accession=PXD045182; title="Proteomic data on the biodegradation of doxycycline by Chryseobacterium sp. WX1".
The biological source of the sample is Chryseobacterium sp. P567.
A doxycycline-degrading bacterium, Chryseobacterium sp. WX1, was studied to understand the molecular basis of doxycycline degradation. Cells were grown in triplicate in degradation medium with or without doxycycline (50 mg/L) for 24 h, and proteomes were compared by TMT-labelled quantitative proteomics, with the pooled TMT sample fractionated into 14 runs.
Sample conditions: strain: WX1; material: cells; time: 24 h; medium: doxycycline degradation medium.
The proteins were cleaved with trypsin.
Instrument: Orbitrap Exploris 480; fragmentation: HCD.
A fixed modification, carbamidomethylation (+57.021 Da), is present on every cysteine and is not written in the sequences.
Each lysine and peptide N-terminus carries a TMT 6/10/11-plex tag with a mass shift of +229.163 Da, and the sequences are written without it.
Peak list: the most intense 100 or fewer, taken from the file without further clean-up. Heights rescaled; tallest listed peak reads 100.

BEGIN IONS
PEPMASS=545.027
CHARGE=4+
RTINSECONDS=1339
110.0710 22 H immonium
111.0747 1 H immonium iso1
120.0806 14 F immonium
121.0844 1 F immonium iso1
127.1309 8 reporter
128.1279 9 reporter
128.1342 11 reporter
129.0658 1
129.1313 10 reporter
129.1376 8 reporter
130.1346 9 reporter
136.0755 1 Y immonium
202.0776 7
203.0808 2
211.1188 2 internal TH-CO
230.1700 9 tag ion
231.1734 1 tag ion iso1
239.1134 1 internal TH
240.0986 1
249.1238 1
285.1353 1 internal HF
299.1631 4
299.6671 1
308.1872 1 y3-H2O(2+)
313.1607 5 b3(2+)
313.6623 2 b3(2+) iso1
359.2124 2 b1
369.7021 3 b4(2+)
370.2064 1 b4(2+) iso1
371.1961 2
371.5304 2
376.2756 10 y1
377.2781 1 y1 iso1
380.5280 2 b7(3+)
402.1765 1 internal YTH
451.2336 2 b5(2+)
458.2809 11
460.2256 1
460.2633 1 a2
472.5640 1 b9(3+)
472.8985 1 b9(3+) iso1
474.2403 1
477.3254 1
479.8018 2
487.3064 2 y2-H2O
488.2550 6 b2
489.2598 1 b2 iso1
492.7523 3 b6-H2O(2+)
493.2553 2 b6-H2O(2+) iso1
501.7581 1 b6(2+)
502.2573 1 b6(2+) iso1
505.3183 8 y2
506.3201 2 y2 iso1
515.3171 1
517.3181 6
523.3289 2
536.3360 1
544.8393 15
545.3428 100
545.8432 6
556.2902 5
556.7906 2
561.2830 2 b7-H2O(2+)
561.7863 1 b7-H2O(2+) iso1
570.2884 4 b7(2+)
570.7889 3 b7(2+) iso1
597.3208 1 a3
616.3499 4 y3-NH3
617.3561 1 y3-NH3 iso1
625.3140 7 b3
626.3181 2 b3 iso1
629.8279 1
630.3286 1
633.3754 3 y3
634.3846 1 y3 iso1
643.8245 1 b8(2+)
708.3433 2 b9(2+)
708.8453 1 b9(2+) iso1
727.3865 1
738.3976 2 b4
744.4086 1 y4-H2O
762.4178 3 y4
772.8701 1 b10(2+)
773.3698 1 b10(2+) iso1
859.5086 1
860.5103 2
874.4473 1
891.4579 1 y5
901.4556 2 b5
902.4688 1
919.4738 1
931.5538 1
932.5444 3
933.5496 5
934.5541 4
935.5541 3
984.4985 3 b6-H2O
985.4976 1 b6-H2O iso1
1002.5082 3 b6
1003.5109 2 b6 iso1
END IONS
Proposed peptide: EEHLYTHFEEQEK - 99%
PTMs: only the fixed ones
Calculated monoisotopic mass: 2176.0842 Da
Intensity explained: 52%
Bond coverage: 12 of 12
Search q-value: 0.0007
Source protein: Aromatic amino acid lyase (EU348_12955, A0A411DNT8)
Location: 267-279